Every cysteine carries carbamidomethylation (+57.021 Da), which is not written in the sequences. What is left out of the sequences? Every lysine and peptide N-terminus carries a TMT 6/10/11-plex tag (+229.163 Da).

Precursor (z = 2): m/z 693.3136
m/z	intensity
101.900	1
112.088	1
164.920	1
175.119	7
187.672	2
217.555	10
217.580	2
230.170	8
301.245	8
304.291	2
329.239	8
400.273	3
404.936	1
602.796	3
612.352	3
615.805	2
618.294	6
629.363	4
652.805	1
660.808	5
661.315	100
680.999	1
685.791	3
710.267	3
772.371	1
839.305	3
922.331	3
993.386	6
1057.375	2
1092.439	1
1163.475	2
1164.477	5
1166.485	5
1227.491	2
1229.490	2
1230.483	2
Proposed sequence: VAM[+15.9949]ECSCQR (very high)
Modified residues: oxidation on M3; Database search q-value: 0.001; Protein: Cartilage intermediate layer protein (Cilp, A0ABK0LIQ2); Observed mass: 1384.613 Da; Residues the ladder does not order: C5-Q8
Annotated peaks:
- Imm-R-NH3, 112.088
- y1, 175.119
- whole tag, 230.170
- a1, 301.245
- b1, 329.239
- b2, 400.273
- b4-CH4SO, 612.352
- y5, 710.267
- y6, 839.305
- y8-CH4SO, 993.386
- y8, 1057.375

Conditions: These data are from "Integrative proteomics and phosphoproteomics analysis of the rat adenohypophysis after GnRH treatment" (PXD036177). Material from Rattus norvegicus was analysed. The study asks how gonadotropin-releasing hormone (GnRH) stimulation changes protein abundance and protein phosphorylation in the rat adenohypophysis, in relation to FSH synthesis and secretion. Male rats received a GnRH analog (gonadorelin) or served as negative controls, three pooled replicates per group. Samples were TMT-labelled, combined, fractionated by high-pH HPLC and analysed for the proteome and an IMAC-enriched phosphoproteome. Digest: trypsin. These are HCD spectra acquired on Q Exactive HF.